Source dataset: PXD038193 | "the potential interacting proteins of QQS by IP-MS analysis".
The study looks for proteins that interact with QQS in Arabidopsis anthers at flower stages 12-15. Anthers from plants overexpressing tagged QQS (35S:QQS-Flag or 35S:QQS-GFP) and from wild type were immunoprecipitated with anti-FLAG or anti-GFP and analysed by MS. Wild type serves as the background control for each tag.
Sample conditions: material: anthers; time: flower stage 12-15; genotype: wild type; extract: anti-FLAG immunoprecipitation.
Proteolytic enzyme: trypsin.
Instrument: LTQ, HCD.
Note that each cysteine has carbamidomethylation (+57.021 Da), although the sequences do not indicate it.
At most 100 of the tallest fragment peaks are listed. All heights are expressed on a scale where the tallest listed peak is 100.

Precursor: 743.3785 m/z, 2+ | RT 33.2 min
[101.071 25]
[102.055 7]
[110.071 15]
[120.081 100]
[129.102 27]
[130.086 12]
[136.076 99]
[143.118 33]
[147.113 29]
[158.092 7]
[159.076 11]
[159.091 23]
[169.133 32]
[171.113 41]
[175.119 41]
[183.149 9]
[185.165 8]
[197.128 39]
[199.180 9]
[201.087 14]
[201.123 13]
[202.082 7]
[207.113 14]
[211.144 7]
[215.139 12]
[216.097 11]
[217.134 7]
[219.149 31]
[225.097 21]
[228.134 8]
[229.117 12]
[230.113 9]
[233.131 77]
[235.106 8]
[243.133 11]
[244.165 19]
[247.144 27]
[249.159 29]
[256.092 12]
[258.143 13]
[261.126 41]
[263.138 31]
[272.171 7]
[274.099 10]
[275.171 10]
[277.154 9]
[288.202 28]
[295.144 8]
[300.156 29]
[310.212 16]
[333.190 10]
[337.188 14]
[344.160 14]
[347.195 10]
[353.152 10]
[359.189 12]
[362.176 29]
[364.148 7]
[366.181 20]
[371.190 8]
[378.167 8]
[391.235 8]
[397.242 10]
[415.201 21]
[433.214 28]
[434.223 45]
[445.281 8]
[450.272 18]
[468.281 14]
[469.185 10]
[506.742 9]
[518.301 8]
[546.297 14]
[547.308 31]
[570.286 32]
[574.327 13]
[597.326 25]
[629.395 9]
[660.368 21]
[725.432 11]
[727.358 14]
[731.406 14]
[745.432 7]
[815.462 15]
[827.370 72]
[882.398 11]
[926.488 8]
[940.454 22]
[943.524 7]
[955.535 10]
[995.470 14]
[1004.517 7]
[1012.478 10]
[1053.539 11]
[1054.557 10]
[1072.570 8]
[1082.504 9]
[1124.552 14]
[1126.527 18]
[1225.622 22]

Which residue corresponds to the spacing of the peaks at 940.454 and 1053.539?
The interval measures 113.085 and matches leucine or isoleucine (L/I), residue mass 113.084.

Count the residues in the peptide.
13 residues.

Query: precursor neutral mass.
1484.742 Da; that is (m/z − 1.00728) times 2.

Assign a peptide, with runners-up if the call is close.
M[Oxidation]ITAIIPCPNPDK 99%

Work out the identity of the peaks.
147.113 -> y(1), 359.189 -> y(3), 570.286 -> y(5), 827.370 -> y(7), 940.454 -> y(8), 1053.539 -> y(9), 1225.622 -> y(11), 261.126 -> b(2), 362.176 -> b(3), 433.214 -> b(4), 546.297 -> b(5), 129.102 -> y(1)-H2O, 130.086 -> y(1)-NH3, 197.128 -> b(2)-CH4SO, 344.160 -> b(3)-H2O, 415.201 -> b(4)-H2O, 233.131 -> a(2), 518.301 -> a(5), 469.185 -> int PCPN

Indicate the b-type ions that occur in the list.
b2, b3, b4 and b5.

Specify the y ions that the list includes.
y1, y3, y5, y7, y8, y9 and y11.

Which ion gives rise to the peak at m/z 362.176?
That's b(3) at m/z 362.176, in other words the first 3 residues (MIT), charge 1+.